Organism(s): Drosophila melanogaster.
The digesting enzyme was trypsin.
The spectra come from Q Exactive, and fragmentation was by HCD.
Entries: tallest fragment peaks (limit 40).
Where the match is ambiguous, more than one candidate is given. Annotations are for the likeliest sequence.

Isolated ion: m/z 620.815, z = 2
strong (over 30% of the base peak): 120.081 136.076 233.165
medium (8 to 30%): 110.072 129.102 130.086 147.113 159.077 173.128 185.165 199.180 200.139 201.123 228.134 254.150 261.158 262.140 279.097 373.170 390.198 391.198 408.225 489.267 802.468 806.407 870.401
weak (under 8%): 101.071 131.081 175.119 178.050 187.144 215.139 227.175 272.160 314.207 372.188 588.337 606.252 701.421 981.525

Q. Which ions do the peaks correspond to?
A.
120.081 → immonium F
129.102 → y1-H2O
130.086 → y1-NH3
131.081 → a2
147.113 → y1
159.077 → b2
254.150 → b3-H2O
261.158 → y2
272.160 → b3
391.198 → y3-NH3
408.225 → y3
806.407 → y7-CH4SO
870.401 → y7

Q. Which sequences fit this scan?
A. ASLVSM[Oxidation]DIFNK (confidence 0.99)